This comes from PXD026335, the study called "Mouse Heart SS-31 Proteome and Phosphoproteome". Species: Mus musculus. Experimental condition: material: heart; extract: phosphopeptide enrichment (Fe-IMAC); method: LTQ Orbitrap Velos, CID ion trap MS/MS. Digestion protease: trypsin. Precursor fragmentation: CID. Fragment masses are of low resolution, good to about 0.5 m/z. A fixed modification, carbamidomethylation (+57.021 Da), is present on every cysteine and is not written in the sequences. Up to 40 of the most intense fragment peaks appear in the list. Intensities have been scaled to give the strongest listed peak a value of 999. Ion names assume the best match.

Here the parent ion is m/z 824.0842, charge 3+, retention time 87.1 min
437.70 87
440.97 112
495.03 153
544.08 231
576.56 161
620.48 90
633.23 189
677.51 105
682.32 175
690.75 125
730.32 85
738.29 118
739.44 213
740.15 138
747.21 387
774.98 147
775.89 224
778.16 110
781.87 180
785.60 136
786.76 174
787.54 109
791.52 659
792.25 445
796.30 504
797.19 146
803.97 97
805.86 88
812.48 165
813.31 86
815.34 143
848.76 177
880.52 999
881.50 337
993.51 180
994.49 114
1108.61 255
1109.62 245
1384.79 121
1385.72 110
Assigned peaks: y6 620.48 | y8 880.52 | y8++ 440.97 | y9 993.51 | y10 1108.61 | y12 1384.79 | y15++ 848.76 | b9++ 544.08 | b11++ 682.32 | b12++ 739.44 | b13++ 796.30 | b6-H3PO4 677.51 | b8-H3PO4++ 437.70 | b9-H3PO4++ 495.03 | b11-H3PO4++ 633.23 | b12-H3PO4++ 690.75 | b13-H3PO4++ 747.21 | b10-H3PO4++ or b5-H2O 576.56 | precursor-H3PO4+++ 791.52 | y8 isotope 881.50 | y9 isotope 994.49 | y12 isotope 1385.72
ID: RPLVKT(+79.97)PVDYIDLPYSSSPSR, strong, 90%
Modifications: phosphorylation on T6
Elemental formula: C108H173N28O36P
Monoisotopic mass: 2469.2305 Da
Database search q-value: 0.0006
Taxon: Mus musculus
Measured neutral mass: 2469.231 Da
Order not shown by the fragments: R1-T6, P7-D9, Y10-I11, P14-Y15, S16-R21